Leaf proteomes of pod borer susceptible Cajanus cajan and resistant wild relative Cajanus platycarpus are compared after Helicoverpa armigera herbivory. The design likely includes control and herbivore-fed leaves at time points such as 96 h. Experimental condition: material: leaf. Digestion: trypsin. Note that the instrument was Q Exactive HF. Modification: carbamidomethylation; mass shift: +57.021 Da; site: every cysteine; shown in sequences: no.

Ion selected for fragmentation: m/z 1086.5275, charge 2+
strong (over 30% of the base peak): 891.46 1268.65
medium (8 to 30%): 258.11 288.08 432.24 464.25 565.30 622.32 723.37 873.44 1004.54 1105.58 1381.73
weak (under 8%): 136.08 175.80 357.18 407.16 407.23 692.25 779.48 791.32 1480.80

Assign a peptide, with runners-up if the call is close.
DDGFQEVLYTIPATGTGPYK
Confidence in the match: 0.99

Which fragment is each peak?
ion	m/z
immonium Y	136.08
internal QE	258.11
b3	288.08
internal QEV	357.18
y3	407.23
y4	464.25
y5	565.30
y6	622.32
b6	692.25
y7	723.37
b7	791.32
y9-H2O	873.44
y9	891.46
y10	1004.54
y11	1105.58
y12	1268.65
y13	1381.73
y14	1480.80

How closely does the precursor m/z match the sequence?
The deviation from the calculated m/z of 1086.5284 is -0.8 ppm.